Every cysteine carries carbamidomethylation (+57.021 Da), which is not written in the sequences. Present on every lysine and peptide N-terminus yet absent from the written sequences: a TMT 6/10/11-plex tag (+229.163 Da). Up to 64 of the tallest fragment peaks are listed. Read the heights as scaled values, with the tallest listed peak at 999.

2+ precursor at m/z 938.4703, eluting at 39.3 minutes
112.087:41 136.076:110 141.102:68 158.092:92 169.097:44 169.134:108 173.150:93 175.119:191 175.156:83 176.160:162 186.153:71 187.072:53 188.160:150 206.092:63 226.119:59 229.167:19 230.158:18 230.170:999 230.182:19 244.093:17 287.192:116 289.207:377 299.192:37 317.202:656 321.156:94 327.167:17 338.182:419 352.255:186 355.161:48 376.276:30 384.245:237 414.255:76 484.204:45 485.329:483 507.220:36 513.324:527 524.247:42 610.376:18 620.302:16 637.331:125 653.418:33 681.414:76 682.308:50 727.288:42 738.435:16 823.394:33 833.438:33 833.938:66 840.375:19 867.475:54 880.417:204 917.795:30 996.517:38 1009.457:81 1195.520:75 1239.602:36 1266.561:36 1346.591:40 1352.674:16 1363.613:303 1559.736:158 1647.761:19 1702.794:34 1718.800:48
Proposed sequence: SPVPAGEEGGELGEYR (99%)
Theoretical neutral mass: 1874.9213 Da
Mass error: +2.5 ppm
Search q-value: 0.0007
Marked peaks: imm R-NH3 (112.09), imm Y (136.08), PA-CO internal (141.10), y(1)-NH3 (158.09), PA internal (169.10), y(1) (175.12), GE internal (187.07), PAG internal (226.12), cleaved tag (230.17), EGG internal (244.09), a(1) (289.21), b(1) (317.20), y(2)-NH3 (321.16), y(2) (338.18), PAGE internal (355.16), b(2) (414.26), PAGEE internal (484.20), a(3) (485.33), y(4)-NH3 (507.22), b(3) (513.32), y(4) (524.25), b(4) (610.38), y(5)-NH3 (620.30), y(5) (637.33), a(5) (653.42), b(5) (681.41), y(13)^2 (682.31), b(6) (738.44), y(7) (823.39), b(7) (867.48), y(8) (880.42), b(8) (996.52), y(9) (1009.46), y(11) (1195.52), b(11) (1239.60), y(12) (1266.56), y(13)-NH3 (1346.59), y(13) (1363.61), y(15) (1559.74)

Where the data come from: This sample is of Mus musculus origin. Proteome profiling of tibialis anterior muscle from wild-type C57BL/6 mice and two dystrophin-deficient Duchenne muscular dystrophy models (mdx and mdx52) at three ages, with three mice per group. Each age was analysed as one TMT10 set containing all three genotypes, then fractionated by peptide isoelectric focusing. Experimental condition: strain: C57BL/6 background; material: tibialis anterior muscle; health: mixed: healthy and Duchenne muscular dystrophy models; time: 16 weeks of age; multiplexed genotypes: wild type, mdx, mdx52 (3 mice each); fraction: IEF fraction 25. Digestion: trypsin. The peptide ions were fragmented by HCD; the mass spectrometer was Q Exactive.